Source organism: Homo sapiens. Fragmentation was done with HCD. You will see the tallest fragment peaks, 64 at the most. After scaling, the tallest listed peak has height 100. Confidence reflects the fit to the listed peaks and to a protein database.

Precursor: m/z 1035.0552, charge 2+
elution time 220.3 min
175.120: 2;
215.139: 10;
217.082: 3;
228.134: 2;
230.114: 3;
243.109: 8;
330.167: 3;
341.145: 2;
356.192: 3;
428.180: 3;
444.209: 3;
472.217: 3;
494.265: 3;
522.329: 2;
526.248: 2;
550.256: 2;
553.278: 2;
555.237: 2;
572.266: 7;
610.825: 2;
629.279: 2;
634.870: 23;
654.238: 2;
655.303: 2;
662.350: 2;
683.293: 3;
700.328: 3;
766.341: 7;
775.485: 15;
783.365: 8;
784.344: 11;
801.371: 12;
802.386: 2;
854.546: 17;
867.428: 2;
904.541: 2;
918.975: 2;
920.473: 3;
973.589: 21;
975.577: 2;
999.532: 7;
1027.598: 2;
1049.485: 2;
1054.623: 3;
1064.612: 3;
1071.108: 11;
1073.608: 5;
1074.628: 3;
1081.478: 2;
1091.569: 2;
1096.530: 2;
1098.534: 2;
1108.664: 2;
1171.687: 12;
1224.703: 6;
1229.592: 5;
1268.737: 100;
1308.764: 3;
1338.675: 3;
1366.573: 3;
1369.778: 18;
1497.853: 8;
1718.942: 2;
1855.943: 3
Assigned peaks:
| m/z | ion |
|---|---|
| 215.139 | y2 +PV |
| 522.329 | y5 +PPL |
| 775.485 | y7 +PR |
| 973.589 | y9 +PT |
| 1074.628 | y10 +T |
| 1171.687 | y11 +P |
| 1268.737 | y12 +P |
| 634.870 | y12^2+ |
| 1369.778 | y13 +T |
| 1497.853 | y14 +Q |
| 217.082 | b2 +SE |
| 330.167 | b3 +I |
| 444.209 | b4 +N |
| 572.266 | b5 +Q |
| 700.328 | b6 +Q |
| 801.371 | b7 +T |
| 1096.530 | b10 +PPT |
| 555.237 | b5-NH3 |
| 683.293 | b6-NH3 |
| 783.365 | b7-H2O |
| 784.344 | b7-NH3 |
| 918.975 | b17-H2O^2+ |
| 228.134 | internal IN |
| 230.114 | internal QT |
| 243.109 | internal NQ |
| 356.192 | internal INQ |
| 472.217 | internal NQQT |
| 494.265 | internal PPTPT |
Proposed peptide: SEINQQTPPTPTPRPPLPV (very high)
Elemental formula: C92H149N25O29
Theoretical neutral mass: 2068.0953 Da
Bond coverage: 12 of 18
Protein's organism: Homo sapiens
Neutral mass: 2068.096 Da
Residues whose order the peaks leave open: S1-E2, P11-T12, P13-R14, P15-L17, P18-V19